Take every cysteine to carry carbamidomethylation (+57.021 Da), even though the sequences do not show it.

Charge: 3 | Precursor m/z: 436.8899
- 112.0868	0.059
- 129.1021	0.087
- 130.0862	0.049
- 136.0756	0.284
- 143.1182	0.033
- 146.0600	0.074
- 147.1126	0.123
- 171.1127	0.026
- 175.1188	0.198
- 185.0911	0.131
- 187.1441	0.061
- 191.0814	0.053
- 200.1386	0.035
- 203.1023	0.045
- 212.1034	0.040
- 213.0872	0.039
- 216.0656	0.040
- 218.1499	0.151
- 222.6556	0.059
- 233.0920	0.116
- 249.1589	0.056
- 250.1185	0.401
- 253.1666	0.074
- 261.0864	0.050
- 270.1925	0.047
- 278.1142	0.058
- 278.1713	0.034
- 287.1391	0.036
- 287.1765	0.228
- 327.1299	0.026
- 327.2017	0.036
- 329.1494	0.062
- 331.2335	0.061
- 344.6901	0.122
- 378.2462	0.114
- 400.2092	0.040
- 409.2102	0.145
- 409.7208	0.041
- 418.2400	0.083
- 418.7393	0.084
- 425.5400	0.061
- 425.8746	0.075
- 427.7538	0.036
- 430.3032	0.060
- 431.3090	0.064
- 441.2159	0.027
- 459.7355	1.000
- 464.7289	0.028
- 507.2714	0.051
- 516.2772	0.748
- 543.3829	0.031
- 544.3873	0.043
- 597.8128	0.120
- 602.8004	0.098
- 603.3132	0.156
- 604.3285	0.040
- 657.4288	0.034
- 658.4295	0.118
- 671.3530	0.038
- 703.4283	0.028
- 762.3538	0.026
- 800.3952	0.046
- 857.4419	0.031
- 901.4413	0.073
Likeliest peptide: NYITEDELRR
Est. probability: 0.99
Elemental formula: C55H89N17O20
Calculated mass: 1307.6470 Da
Precursor error: +0.7 ppm
Share of listed intensity explained: 58%
Cleavages seen: 8 of 9
Observed mass: 1307.648 Da
Stretches of unproven order: L8-R9
What each peak is: y7^2 at 459.7355, y8^2 at 516.2772, a2 at 250.1185, imm Y at 136.0756, y4^2 at 287.1765, y1 at 175.1188, y6^2 at 409.2102, y5^2 at 344.6901, y9^2 at 597.8128, y7-NH3 at 901.4413, y3^2 at 222.6556, imm R-NH3 at 112.0868, b2 at 278.1142, y8-H2O^2 at 507.2714, b2-NH3 at 261.0864, internal LR at 270.1925, y6-NH3 at 800.3952, y6-H2O^2 at 400.2092, y5-NH3 at 671.3530, y4-H2O^2 at 278.1713

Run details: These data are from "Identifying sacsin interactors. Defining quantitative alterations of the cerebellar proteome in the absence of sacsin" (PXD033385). Species in the dataset: Homo sapiens and Mus musculus. Experimental condition: strain: C57BL/6; material: cerebellum; genotype: wild type; extract: whole tissue lysate (8 M urea); method: Orbitrap Exploris 480. Protease used: trypsin. Fragment ions were generated by HCD.